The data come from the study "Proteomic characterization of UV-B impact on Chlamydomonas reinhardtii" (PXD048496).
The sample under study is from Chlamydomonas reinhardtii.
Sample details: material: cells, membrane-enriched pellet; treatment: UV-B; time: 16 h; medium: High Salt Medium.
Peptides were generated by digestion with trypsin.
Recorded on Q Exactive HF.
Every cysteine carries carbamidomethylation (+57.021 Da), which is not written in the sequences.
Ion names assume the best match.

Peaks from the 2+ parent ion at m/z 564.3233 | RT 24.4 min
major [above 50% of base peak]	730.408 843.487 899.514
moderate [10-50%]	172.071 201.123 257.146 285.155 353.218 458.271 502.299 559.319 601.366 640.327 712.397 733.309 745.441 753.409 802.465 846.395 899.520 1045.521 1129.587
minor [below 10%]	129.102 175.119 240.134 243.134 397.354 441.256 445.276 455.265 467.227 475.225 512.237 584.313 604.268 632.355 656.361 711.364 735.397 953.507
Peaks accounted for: 445.276 -> y4, 502.299 -> y5, 601.366 -> y6, 730.408 -> y7, 843.487 -> y8, 172.071 -> b2, 285.155 -> b3, 129.102 -> y1-H2O, 712.397 -> y7-H2O, 243.134 -> internal IE
Sequence: GNLIEVGAQVK
Conf.: 99%
Mods: none
Molecular formula: C49H86N14O16
Calculated mass: 1126.6346 Da
Intensity explained: 44%
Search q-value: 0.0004
Species: Chlamydomonas reinhardtii
Precursor neutral mass: 1126.632 Da
Order taken from the database: G1-N2, A8-K11